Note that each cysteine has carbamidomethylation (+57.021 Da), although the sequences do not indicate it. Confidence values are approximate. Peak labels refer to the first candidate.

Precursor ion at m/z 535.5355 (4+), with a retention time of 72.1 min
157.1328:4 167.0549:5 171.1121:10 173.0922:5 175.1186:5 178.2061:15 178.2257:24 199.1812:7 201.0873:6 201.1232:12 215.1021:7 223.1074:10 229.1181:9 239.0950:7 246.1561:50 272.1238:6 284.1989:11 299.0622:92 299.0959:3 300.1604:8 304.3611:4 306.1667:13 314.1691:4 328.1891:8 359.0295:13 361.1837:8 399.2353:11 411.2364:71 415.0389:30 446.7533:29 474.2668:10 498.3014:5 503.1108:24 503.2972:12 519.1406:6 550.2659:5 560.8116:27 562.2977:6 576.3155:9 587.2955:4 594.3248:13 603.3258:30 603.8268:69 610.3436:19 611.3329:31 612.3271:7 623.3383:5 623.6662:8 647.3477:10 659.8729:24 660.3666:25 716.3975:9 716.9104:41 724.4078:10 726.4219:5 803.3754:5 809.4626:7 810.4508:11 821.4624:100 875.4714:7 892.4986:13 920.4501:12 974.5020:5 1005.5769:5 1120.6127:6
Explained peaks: 175.12 -> y1 +R; 246.16 -> y2 +A; 361.18 -> y3 +D; 474.27 -> y4 +L; 611.33 -> y5 +H; 306.17 -> y5 2+; 724.41 -> y6 +L; 821.46 -> y7 +P; 411.24 -> y7 2+; 892.50 -> y8 +A; 446.75 -> y8 2+; 1005.58 -> y9 +L; 503.30 -> y9 2+; 1120.61 -> y10 +D; 560.81 -> y10 2+; 610.34 -> y11 2+ +V; 659.87 -> y12 2+ +V; 809.46 -> y14 2+ +GK(+114.04); 594.32 -> y15 3+ +Y; 623.34 -> y16 3+ +S; 272.12 -> b3 +AAE; 920.45 -> b8; 875.47 -> y8-NH3; 803.38 -> b7-H2O; 974.50 -> b18-NH3 2+; 173.09 -> internal-AE-CO; 201.09 -> internal-AE; 201.12 -> internal-DL-CO; 215.10 -> internal-VD; 229.12 -> internal-DL; 314.17 -> internal-VVD; 328.19 -> internal-VDL; 399.24 -> internal-GK(+114.04)V; 498.30 -> internal-GK(+114.04)VV; 550.27 -> internal-SYGK(+114.04); 562.30 -> internal-YGK(+114.04)V; 576.32 -> internal-PLHLD; 647.35 -> internal-PLHLDA
Proposed sequence: AAESYGK(+114.04)VVDLAPLHLDAR (99%)
Modifications: a diglycine remnant of ubiquitin on K7; Molecular formula: C94H151N27O30; Calculated monoisotopic mass: 2138.1120 Da; Precursor mass error: +0.4 ppm; Explained intensity: 55%; Backbone bonds with an ion: 15 of 18; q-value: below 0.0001; Organism: Homo sapiens; Measured neutral mass: 2138.113 Da

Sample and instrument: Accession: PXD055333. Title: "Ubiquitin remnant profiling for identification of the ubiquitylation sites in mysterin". Sample from Homo sapiens. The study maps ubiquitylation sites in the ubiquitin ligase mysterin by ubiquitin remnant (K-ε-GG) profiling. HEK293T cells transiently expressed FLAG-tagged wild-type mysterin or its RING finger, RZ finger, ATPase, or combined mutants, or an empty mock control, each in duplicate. Sample conditions: strain: HEK293T; material: cells; extract: K-ε-GG ubiquitin remnant peptide enrichment. The proteins were cleaved with trypsin. The instrument in this experiment was Orbitrap Fusion Lumos; ions were fragmented by HCD.